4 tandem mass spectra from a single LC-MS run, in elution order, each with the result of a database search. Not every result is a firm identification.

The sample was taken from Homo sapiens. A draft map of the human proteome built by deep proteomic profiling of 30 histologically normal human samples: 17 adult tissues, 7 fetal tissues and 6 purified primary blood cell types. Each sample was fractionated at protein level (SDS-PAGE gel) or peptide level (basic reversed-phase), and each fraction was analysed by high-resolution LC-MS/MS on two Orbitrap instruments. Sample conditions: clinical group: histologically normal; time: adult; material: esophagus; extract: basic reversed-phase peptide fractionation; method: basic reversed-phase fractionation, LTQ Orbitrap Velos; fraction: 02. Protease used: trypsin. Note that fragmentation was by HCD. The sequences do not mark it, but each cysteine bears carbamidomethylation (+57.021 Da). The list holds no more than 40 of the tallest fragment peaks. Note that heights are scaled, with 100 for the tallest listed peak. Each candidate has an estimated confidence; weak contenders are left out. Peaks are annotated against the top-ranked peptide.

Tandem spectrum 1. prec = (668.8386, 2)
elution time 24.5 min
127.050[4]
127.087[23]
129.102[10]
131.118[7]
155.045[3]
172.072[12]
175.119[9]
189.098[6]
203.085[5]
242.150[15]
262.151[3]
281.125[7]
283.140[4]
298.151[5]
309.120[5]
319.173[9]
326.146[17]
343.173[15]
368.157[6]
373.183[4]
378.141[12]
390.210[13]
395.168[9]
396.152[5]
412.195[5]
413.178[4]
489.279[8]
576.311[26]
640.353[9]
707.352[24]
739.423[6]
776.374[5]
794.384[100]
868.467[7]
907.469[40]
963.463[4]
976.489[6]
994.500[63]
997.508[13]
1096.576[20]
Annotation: y1 +R (175.119), y2 +S (262.151), y3 +G (319.173), y4 +A (390.210), y5 +V (489.279), y6 +S (576.311), y7 +M (707.352), y8 +S (794.384), y9 +I (907.469), y10 +S (994.500), b3 +(+43.01)-GNK (343.173), y4-NH3 (373.183), y8-H2O (776.374), y10-H2O (976.489), b3-NH3 (326.146), b4-H2O (412.195), b4-NH3 (413.178)
Rank 1: (+43.01)-GNKSISMSVAGSR (0.75); or GNK(+43.01)SISMSVAGSR (0.25)
The doubt is over which residue is modified.

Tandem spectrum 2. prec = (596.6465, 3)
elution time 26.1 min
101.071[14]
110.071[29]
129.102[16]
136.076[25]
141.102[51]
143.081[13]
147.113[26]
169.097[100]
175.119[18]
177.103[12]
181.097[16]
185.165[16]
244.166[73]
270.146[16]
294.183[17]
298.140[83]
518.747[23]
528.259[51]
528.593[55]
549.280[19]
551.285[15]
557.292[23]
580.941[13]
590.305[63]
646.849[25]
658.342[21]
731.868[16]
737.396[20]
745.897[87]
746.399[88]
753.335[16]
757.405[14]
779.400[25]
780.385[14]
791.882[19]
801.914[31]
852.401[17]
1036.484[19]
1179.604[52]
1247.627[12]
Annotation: y1 +K (147.113), y2 +P (244.166), y5 +PSE (557.292), y6 +T (658.342), y7 +V (757.405), y11 (1179.604), y11^2+ (590.305), y12^2+ +L (646.849), y14^2+ +PT (745.897), b2 +PA (169.097), b3 +E (298.140), y1-H2O (129.102), a2 (141.102), a3 (270.146), immonium H (110.071), y14^2+ iso1 (746.399)
Rank 1: PAEPTLPSTHVTPSEPK (0.99)

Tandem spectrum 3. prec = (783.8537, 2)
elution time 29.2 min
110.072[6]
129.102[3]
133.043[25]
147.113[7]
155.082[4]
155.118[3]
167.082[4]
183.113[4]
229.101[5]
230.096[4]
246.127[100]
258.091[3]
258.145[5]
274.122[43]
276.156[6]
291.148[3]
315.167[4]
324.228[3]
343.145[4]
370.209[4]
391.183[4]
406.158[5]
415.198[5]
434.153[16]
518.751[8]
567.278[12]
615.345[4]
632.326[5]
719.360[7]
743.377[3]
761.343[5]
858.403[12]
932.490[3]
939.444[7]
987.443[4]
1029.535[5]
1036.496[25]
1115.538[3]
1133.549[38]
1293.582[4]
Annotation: y1 +K (147.113), y2 +E (276.156), y3 +N(+0.98) (391.183), y5 +LQ (632.326), y6 +S (719.360), y8 +GY (939.444), y9 +P (1036.496), y9^2+ (518.751), y10 +P (1133.549), y10^2+ (567.278), y11 +C (1293.582), b2 +CI (274.122), b3 +C (434.153), y1-H2O (129.102), y2-H2O (258.145), y10-H2O (1115.538), a1 (133.043), a2 (246.127), a3 (406.158), int(PG) (155.082), int(CP-CO) (230.096), int(CP) (258.091), int(PPGY) (415.198)
Rank 1: CICPPGYSLQN(+0.98)EK (0.98)

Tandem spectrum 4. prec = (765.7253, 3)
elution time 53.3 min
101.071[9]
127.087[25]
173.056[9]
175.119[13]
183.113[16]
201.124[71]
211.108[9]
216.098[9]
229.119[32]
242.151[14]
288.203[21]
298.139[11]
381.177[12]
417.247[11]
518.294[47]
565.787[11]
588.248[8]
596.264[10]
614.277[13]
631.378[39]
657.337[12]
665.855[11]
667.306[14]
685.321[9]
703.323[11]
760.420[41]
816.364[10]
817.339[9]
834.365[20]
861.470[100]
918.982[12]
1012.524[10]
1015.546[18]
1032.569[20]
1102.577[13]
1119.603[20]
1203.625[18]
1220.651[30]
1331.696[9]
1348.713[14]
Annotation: y1 +R (175.119), y2 +L (288.203), y3 +E (417.247), y4 +T (518.294), y5 +I (631.378), y6 +E (760.420), y7 +T (861.470), y8 +K(+43.01) (1032.569), y9 +S (1119.603), y10 +T (1220.651), y11 +Q (1348.713), b2 +EV (229.119), b7 (703.323), b8 +M (834.365), y8-NH3 (1015.546), y9-NH3 (1102.577), y10-NH3 (1203.625), y11-H2O^2+ (665.855), b2-H2O (211.108), b3-H2O (298.139), b6-H2O (614.277), b7-H2O (685.321), b8-H2O (816.364), b8-NH3 (817.339), a2 (201.124), int(TN) (216.098), int(IQ) (242.151), immonium Q (101.071)
Rank 1: EVSTNTAMIQTSK(+43.01)TEITELR (0.99)